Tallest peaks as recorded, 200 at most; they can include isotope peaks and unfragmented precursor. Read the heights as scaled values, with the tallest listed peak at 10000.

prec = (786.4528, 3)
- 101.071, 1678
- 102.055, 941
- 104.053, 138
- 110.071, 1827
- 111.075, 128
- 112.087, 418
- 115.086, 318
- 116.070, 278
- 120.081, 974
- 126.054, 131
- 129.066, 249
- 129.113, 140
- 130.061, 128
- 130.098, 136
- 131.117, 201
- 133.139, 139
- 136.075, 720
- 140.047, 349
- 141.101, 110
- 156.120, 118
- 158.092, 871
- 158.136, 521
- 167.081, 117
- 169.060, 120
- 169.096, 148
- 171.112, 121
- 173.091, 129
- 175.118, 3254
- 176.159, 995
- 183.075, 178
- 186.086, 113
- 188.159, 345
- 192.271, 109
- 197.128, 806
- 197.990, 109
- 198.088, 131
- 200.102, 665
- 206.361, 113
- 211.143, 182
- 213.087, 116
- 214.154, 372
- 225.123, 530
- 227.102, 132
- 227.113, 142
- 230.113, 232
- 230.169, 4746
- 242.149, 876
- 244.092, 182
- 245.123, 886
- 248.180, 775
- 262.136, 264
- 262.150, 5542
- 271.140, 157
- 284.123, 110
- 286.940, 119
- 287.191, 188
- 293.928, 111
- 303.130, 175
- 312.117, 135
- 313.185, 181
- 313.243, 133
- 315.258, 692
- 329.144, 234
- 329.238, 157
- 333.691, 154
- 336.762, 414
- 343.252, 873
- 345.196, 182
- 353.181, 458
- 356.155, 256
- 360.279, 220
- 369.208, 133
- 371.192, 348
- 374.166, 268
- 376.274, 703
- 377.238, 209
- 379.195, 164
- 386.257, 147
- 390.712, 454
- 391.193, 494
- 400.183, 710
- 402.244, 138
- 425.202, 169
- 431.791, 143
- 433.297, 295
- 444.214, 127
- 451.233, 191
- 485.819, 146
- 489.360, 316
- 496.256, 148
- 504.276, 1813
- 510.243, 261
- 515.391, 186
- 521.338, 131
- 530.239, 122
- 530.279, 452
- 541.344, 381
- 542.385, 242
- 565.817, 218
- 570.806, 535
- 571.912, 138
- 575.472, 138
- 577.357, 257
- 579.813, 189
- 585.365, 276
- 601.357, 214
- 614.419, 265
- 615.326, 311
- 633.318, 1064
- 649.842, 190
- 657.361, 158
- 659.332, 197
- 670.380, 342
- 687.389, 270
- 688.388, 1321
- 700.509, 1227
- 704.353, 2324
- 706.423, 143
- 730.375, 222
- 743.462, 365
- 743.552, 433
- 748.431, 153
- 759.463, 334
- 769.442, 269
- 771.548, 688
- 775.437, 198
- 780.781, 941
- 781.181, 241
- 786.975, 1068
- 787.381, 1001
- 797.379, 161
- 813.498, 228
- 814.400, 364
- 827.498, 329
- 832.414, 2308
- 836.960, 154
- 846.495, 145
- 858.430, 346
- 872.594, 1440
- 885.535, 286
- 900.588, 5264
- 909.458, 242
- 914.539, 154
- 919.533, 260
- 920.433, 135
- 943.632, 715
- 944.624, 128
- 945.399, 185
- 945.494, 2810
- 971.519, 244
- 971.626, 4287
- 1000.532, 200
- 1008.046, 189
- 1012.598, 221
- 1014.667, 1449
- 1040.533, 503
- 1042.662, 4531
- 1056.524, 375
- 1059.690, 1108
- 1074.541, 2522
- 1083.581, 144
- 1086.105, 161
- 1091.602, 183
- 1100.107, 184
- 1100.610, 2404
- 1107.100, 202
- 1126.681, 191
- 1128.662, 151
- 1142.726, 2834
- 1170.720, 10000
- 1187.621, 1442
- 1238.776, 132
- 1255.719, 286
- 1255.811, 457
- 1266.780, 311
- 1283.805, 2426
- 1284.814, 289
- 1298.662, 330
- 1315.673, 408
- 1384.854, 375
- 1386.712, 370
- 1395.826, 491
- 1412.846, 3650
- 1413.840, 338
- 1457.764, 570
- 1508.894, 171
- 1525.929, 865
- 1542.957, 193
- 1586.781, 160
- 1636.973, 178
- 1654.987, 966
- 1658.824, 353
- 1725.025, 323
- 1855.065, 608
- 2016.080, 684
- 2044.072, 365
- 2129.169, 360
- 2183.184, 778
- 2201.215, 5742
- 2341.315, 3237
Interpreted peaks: 175.118 = y1, 262.150 = y2, 391.193 = y3, 504.276 = y4, 633.318 = y5, 704.353 = y6, 832.414 = y7, 945.494 = y8, 1074.541 = y9, 1187.621 = y10, 1315.673 = y11, 1386.712 = y12, 1457.764 = y13, 1008.046 = y16 2+, 343.252 = b1, 700.509 = b2, 771.548 = b3, 900.588 = b4, 971.626 = b5, 1042.662 = b6, 1170.720 = b7, 1283.805 = b8, 1412.846 = b9, 1525.929 = b10, 827.498 = b11 2+, 1725.025 = b12, 158.092 = y1-NH3, 245.123 = y2-NH3, 374.166 = y3-NH3, 814.400 = y7-H2O, 1056.524 = y9-H2O, 1298.662 = y11-NH3, 1266.780 = b8-NH3, 1395.826 = b9-NH3, 1508.894 = b10-NH3, 1636.973 = b11-NH3, 315.258 = a1, 743.552 = a3, 872.594 = a4, 943.632 = a5, 1014.667 = a6, 1142.726 = a7, 1255.811 = a8, 1384.854 = a9, 780.781 = precursor-NH3 3+, 200.102 = int AQ, 214.154 = int QI-CO, 242.149 = int QI, 271.140 = int AAQ, 313.185 = int AQI, 329.144 = int QAE, 353.181 = int QIE-H2O, 371.192 = int QIE, 400.183 = int EAAQ, 101.071 = Q immonium, 102.055 = E immonium, 112.087 = R-NH3 immonium, 129.113 = R immonium, 230.169 = tag ion, 1284.814 = b8 isotope, 1413.840 = b9 isotope
Proposed sequence: [+229.1629]-LK[+229.1629]AEAAQIELQAELESR
Certainty: 0.99
Other contenders: none found
Modified residues: a TMT 6/10/11-plex tag on the N-terminus and a TMT 6/10/11-plex tag on K2
Molecular formula: C97[13C]8H179N25[15N]2O33
Precursor mass error: -0.1 ppm
Explained intensity: 63%
Bond coverage: 16 of 16
From protein: Major vault protein (NEMVEDRAFT_v1g238247, A7RH80)
Protein's organism: Nematostella vectensis
Precursor neutral mass: 2356.337 Da

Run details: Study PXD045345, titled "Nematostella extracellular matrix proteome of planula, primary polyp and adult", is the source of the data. The biological source of the sample is Nematostella vectensis. Recorded for this sample: material: decellularized mesoglea (extracellular matrix). Enzyme: trypsin. Acquisition was done on Q Exactive.